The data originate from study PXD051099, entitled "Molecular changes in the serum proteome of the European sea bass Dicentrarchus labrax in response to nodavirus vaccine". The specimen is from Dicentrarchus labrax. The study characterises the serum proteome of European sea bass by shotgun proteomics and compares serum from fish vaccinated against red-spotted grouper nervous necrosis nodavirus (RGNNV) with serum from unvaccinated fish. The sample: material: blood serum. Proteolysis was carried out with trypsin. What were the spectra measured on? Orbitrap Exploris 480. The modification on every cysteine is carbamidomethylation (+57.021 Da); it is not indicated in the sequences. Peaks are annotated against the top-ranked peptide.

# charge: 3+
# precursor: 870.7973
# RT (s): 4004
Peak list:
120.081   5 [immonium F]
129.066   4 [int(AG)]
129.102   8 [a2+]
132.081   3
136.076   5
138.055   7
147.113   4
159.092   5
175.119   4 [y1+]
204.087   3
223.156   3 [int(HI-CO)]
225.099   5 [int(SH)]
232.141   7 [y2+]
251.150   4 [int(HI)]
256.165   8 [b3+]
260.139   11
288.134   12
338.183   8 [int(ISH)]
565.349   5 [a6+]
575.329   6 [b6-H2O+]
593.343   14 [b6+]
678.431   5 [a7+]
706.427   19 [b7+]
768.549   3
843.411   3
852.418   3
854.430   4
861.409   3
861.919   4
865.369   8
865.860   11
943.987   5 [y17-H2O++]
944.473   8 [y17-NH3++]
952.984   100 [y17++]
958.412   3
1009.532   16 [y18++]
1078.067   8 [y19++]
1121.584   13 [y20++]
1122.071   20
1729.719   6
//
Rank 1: VGVISHIPAGISHTFSFTERLEGR 0.90
Modifications: none
Elemental formula: C117H184N34O34
Calculated monoisotopic mass: 2609.3714 Da
Precursor error: -0.5 ppm
Protein match: Fucose binding lectin (B5AXH0)
Residues: 118-141
Measured neutral mass: 2609.370 Da